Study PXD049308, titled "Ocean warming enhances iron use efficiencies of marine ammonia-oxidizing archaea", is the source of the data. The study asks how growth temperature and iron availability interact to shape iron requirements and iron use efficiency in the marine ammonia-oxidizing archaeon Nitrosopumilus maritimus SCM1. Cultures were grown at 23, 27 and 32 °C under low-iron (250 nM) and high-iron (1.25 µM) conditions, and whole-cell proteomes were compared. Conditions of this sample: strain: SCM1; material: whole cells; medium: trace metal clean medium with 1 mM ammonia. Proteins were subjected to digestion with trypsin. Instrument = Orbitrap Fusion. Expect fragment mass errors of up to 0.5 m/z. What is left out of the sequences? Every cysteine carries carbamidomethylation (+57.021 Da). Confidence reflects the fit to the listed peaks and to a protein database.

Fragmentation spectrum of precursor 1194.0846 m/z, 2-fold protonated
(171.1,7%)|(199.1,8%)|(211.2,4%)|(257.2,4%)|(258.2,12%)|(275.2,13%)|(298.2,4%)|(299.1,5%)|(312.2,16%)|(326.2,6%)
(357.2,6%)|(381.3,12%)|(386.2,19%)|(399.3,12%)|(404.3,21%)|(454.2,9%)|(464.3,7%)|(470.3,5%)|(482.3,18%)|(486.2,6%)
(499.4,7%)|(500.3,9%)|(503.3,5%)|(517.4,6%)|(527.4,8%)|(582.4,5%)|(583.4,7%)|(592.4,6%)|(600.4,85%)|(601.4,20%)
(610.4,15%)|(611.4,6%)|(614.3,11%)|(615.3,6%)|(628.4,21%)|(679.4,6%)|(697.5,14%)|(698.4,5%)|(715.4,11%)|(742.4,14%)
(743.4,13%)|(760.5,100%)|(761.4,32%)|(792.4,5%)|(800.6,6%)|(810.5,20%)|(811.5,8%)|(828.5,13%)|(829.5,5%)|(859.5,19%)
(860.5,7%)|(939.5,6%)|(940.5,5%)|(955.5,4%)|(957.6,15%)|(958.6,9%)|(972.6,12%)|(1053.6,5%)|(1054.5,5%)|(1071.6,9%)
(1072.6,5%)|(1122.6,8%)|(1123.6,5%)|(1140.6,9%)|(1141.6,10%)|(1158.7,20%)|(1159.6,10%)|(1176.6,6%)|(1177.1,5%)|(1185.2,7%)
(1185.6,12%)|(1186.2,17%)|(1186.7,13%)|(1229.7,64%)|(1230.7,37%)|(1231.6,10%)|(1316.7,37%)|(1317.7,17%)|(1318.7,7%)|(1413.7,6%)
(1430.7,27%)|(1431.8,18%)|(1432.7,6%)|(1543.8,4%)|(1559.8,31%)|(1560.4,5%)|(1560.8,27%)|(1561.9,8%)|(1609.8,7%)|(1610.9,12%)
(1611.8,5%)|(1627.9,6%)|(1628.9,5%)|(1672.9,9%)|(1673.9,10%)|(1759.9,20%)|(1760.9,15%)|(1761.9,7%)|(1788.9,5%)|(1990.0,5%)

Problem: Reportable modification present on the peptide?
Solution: No reportable modification.

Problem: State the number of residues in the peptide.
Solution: Length: 21 residues.

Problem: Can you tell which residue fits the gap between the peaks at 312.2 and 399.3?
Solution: gap=87.1; residue=serine (S); residue mass=87.0

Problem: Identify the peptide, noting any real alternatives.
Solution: TPISTQSIENSPCLVCPVEQK
ID confidence: 0.99
Lower-ranked matches: none

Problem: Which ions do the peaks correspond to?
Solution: 275.2 (y2 +QK); 404.3 (y3 +E); 503.3 (y4 +V); 600.4 (y5 +P); 760.5 (y6 +C); 859.5 (y7 +V); 972.6 (y8 +L); 1229.7 (y10 +PC); 1316.7 (y11 +S); 1430.7 (y12 +N); 1559.8 (y13 +E); 1672.9 (y14 +I); 1759.9 (y15 +S); 199.1 (b2 +TP); 312.2 (b3 +I); 399.3 (b4 +S); 500.3 (b5 +T); 628.4 (b6 +Q); 715.4 (b7 +S); 828.5 (b8 +I); 957.6 (b9 +E); 1071.6 (b10 +N); 1158.7 (b11 +S); 1627.9 (b15); 257.2 (y2-H2O); 258.2 (y2-NH3); 386.2 (y3-H2O); 486.2 (y4-NH3); 582.4 (y5-H2O); 583.4 (y5-NH3); 742.4 (y6-H2O); 955.5 (y8-NH3); 1413.7 (y12-NH3); 381.3 (b4-H2O); 482.3 (b5-H2O); 610.4 (b6-H2O); 697.5 (b7-H2O); 810.5 (b8-H2O); 939.5 (b9-H2O); 1053.6 (b10-H2O); 1054.5 (b10-NH3); 1140.6 (b11-H2O); 1141.6 (b11-NH3); 1609.8 (b15-H2O); 1610.9 (b15-NH3); 171.1 (a2); 800.6 (a8); 1185.2 (precursor-H2O^2); 601.4 (y5 iso1); 761.4 (y6 iso1); 829.5 (b8 iso1); 860.5 (y7 iso1); 958.6 (b9 iso1); 1072.6 (b10 iso1); 1159.6 (b11 iso1); 1230.7 (y10 iso1); 1317.7 (y11 iso1); 1431.8 (y12 iso1); 1611.8 (b15-NH3 iso1); 1628.9 (b15 iso1); 1673.9 (y14 iso1); 1760.9 (y15 iso1)

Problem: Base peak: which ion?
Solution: At m/z 760.5 the ion is y6, which denotes the last 6 residues (CPVEQK), charge 1+.

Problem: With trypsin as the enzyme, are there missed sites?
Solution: No, none.

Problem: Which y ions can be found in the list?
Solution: y2, y3, y4, y5, y6, y7, y8, y10, y11, y12, y13, y14 and y15.

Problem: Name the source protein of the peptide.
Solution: Uncharacterized protein (Nmar_1396, A9A3N0), residues 241 to 261.